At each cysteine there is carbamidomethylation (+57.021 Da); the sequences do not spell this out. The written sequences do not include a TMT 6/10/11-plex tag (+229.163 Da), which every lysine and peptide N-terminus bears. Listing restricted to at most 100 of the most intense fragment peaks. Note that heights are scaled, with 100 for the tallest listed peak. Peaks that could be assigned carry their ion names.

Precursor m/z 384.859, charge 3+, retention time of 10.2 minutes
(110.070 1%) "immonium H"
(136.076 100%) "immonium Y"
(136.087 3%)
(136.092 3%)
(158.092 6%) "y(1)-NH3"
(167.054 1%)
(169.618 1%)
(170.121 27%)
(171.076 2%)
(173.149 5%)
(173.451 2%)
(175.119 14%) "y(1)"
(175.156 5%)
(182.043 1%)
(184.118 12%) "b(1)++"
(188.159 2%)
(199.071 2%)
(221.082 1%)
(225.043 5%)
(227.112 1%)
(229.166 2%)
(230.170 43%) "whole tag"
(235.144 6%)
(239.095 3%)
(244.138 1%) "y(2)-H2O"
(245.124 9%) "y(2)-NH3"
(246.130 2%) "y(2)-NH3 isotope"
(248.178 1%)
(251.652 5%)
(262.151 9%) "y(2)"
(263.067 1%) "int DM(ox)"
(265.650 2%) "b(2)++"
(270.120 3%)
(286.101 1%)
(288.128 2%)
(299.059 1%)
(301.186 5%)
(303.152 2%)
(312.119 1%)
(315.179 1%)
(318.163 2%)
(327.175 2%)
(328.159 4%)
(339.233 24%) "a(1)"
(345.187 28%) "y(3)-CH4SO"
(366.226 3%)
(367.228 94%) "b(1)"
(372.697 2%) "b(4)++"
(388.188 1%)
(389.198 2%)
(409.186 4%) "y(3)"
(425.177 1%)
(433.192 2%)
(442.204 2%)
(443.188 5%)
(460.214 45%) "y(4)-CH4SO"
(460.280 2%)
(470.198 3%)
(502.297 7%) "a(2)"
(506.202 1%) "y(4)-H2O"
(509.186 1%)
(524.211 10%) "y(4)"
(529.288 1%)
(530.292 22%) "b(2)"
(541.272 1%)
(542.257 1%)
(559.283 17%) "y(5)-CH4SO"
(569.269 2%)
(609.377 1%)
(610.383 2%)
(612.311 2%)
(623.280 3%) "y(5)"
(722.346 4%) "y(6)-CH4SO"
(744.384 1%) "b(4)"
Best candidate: HYVDM(ox)SR, probability 99%
Modified residues: oxidation on M5
Molecular formula: C46[13C]4H78N13[15N]O15S
Theoretical neutral mass: 1151.5596 Da
Matched intensity: 77%
Bonds covered: 6 of 6
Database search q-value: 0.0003
Measured neutral mass: 1151.555 Da

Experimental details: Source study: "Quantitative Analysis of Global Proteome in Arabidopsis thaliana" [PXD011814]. organism=Arabidopsis thaliana. Liquid nitrogen grinding, urea lysis, TCA precipitation, trypsin digestion, TMT 6-plex labelling, high pH RP-HPLC into 18 fractions, nanoLC-MS/MS on Q Exactive with EASY-nLC 1000. Experimental condition: material: seedling. Cleaved with trypsin. MS2 spectra: HCD, acquired on Q Exactive.